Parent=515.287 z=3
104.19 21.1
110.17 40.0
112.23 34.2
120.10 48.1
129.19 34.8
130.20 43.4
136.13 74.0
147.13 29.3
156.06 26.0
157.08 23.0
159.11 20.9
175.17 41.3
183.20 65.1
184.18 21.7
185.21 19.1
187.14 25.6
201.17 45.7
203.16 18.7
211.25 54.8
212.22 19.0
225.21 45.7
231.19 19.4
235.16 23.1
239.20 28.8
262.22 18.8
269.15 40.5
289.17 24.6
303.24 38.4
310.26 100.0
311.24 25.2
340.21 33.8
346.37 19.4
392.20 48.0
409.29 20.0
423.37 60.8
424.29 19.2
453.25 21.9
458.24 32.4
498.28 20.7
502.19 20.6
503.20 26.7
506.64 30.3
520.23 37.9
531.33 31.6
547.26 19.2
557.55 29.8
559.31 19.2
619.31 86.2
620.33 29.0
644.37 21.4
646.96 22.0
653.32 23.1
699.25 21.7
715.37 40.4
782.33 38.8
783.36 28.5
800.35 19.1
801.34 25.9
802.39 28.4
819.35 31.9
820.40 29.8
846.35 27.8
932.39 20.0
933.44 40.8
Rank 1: [+26.0157]-VLALPGNAYVQTGSK 90%
Intensity explained: 36%
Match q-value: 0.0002
Source protein: Uncharacterized protein (SPN3US_0053, G5DEE6)
Residues: 276-290
Protein's organism: Salmonella phage
Residues whose order the peaks leave open: V1-L2, A3-L4, P5-N7, T12-S14
Fragment matches: 136.13 imm. Y | 147.13 y1 | 211.25 a2 | 239.20 b2 | 310.26 b3 or y6++ | 346.37 b7++ | 392.20 y4 | 423.37 b4 | 424.29 b4 13C | 502.19 y5-H2O | 503.20 y5-NH3 | 520.23 y5 | 559.31 b6-H2O | 619.31 y6 | 620.33 y6 13C | 646.96 b13-H2O++ | 653.32 y13++ | 699.25 b14++ | 782.33 y7

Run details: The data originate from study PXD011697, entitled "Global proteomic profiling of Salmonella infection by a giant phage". The sample is from Salmonella phage SPN3US. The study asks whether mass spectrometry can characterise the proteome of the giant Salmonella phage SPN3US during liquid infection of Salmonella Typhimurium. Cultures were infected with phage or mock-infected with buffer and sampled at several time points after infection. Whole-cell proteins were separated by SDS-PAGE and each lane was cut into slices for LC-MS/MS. Recorded for this sample: material: cells; medium: M9CA medium with glucose. The proteins underwent trypsin digestion. The experiment used Orbitrap Fusion Lumos as its mass spectrometer. Fragment m/z values are accurate only to about 0.5.